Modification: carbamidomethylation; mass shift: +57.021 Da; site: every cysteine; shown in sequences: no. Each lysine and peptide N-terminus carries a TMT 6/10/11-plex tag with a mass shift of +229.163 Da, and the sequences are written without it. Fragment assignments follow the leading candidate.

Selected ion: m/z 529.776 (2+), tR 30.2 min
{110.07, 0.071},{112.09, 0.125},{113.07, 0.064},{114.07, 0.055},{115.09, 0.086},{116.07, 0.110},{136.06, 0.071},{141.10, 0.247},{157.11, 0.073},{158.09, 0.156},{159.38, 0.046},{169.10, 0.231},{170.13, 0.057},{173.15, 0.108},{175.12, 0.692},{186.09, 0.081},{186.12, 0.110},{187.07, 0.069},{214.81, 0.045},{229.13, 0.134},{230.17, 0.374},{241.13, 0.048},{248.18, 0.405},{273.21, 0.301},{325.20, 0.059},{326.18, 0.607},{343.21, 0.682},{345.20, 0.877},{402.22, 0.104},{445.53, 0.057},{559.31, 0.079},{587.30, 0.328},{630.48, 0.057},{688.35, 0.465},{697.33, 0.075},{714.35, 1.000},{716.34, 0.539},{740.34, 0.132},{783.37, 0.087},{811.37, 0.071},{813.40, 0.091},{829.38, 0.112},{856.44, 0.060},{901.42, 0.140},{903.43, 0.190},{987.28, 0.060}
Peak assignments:
175.12: y1
343.21: y3
714.35: y7
345.20: b1
402.22: b2
587.30: b4
716.34: b5
813.40: b6
157.11: y1-H2O
158.09: y1-NH3
229.13: y2-NH3
325.20: y3-H2O
326.18: y3-NH3
697.33: y7-NH3
688.35: a5
141.10: int(PA-CO)
169.10: int(PA)
186.09: int(GQ)
187.07: int(GE)
112.09: immonium R-NH3
230.17: whole tag
Peptide call: N(+0.98)GQGEPAR
Reliability: firm
Mods: deamidation on N1 | Formula: C40[13C]4H72N13[15N]O16 | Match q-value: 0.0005 | Protein match: Peptidyl-prolyl cis-trans isomerase NIMA-interacting 1 (PIN1, Q13526) | Location: 47-54 | Species: Homo sapiens | Residues the ladder does not order: Q3-G4

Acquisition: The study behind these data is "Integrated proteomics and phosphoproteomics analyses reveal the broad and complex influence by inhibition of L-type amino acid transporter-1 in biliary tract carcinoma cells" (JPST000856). Sample source (organism): Homo sapiens. Sample details: strain: KKU-055; material: biliary tract cancer cells; extract: whole proteome. The digestion used trypsin. MS instrument: Q Exactive.